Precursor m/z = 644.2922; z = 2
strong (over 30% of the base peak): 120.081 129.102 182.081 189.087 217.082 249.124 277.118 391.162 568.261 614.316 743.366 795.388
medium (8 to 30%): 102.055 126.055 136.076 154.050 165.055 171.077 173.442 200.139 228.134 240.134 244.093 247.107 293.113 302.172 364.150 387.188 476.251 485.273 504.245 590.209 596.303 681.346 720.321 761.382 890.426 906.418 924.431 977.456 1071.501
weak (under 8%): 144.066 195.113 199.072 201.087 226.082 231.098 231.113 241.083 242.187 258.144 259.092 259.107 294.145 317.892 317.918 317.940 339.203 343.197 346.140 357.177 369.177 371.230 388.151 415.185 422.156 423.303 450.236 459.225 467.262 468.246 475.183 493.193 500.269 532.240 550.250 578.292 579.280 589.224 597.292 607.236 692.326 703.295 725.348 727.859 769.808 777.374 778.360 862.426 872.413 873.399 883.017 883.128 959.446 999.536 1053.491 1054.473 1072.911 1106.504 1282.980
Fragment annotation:
182.081  y1
568.261  y4
681.346  y5
795.388  y6
924.431  y7
1071.501  y8
217.082  b2
364.150  b3
493.193  b4
607.236  b5
720.321  b6
977.456  b8
1106.504  b9
293.113  y2-H2O
422.156  y3-H2O
550.250  y4-H2O
777.374  y6-H2O
778.360  y6-NH3
906.418  y7-H2O
1053.491  y8-H2O
1054.473  y8-NH3
199.072  b2-H2O
346.140  b3-H2O
475.183  b4-H2O
589.224  b5-H2O
590.209  b5-NH3
703.295  b6-NH3
959.446  b8-H2O
189.087  a2
692.326  a6
200.139  internal-NI-CO
226.082  internal-EN-H2O
228.134  internal-NI
231.098  internal-EE-CO
240.134  internal-KE-H2O
241.083  internal-EE-H2O
242.187  internal-IK
244.093  internal-EN
249.124  internal-EF-CO
258.144  internal-KE
259.092  internal-EE
259.107  internal-EF-H2O
277.118  internal-EF
357.177  internal-ENI
369.177  internal-KEE-H2O
371.230  internal-IKE
387.188  internal-KEE
391.162  internal-FEN
485.273  internal-ENIK
500.269  internal-IKEE
504.245  internal-FENI
102.055  imm E
120.081  imm F
136.076  imm Y
Likeliest peptide: SEFENIKEEY
Confidence: confident
PTMs: none | Chemical formula: C57H82N12O22 | Cleavages seen: 7 of 9 | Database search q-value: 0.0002 | Species: Homo sapiens | Measured neutral mass: 1286.570 Da | Residues the ladder does not order: S1-E2, K7-E8

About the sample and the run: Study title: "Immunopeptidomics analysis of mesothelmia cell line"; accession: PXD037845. Organism of origin: Homo sapiens. The peptides were measured without protease digestion. Measured on Orbitrap Fusion.